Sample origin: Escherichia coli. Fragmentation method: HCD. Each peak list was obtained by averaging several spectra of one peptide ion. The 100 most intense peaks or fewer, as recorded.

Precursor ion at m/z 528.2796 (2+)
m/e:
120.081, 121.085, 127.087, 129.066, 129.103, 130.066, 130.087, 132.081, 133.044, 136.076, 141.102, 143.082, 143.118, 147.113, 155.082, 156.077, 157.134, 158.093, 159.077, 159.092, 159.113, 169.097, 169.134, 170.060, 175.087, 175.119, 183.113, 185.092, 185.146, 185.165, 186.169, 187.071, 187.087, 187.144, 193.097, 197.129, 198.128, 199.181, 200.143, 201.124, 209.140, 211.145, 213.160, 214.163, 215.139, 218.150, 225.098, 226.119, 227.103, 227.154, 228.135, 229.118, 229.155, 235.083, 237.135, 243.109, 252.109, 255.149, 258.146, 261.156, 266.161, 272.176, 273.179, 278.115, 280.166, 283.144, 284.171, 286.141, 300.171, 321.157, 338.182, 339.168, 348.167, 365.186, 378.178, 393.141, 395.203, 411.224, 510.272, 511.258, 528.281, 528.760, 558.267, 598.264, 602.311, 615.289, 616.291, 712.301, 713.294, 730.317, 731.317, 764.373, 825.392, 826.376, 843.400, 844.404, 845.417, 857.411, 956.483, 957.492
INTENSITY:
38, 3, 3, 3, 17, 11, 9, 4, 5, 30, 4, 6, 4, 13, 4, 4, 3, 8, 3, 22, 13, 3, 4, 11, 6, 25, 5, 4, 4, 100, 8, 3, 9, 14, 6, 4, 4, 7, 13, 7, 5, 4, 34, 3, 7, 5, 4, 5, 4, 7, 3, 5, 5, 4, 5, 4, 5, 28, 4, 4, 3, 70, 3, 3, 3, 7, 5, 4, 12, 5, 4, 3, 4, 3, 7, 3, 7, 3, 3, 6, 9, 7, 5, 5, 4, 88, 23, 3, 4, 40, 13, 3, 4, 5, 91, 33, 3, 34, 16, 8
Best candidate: VILDGYGYR, high, 99%
Modified residues: none
Assignments: 185.17 (a2+), 843.40 (y7+), 615.29 (y5+), 730.32 (y6+), 213.16 (b2+), 844.40 (y7+ isotope), 136.08 (Imm-Y), 175.12 (y1+), 616.29 (y5+ isotope), 956.48 (y8+), 731.32 (y6+ isotope), 528.28 (prec++), 158.09 (y1-NH3+), 957.49 (y8+ isotope), 186.17 (a2+ isotope), 378.18 (y3-NH3+), 395.20 (y3+), 201.12 (internal-LD-CO), 229.12 (internal-LD), 598.26 (y5-NH3+), 321.16 (y2-NH3+), 558.27 (y4+), 826.38 (y7-NH3+), 825.39 (y7-H2O+), 286.14 (internal-LDG), 338.18 (y2+), 713.29 (y6-NH3+), 393.14 (internal-DGYG), 214.16 (b2+ isotope), 845.42 (y7+ 2nd isotope), 712.30 (y6-H2O+), 278.12 (internal-GYG)